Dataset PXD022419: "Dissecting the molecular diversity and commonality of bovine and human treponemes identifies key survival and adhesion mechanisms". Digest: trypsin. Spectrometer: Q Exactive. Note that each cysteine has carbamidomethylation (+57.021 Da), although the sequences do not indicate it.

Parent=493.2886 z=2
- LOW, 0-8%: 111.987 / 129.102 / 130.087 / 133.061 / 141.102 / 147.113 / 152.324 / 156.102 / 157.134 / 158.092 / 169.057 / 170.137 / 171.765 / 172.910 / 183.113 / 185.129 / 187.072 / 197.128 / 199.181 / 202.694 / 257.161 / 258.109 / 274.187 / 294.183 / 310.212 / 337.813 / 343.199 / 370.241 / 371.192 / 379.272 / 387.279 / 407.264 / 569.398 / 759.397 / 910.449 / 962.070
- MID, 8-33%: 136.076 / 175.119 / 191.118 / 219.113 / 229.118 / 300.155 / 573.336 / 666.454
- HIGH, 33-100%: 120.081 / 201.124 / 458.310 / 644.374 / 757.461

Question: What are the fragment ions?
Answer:
- internal-IA-CO, 157.13
- y1-NH3, 158.09
- y1, 175.12
- internal-IA, 185.13
- internal-AD, 187.07
- a2, 201.12
- b2, 229.12
- y2-NH3, 257.16
- internal-ADA, 258.11
- y2, 274.19
- internal-IAD, 300.16
- y3-NH3, 370.24
- internal-IADA, 371.19
- y4, 458.31
- y5, 573.34
- y6, 644.37
- y7, 757.46

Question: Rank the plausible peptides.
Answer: DIIADALVR
Match confidence: near certain
Also possible: none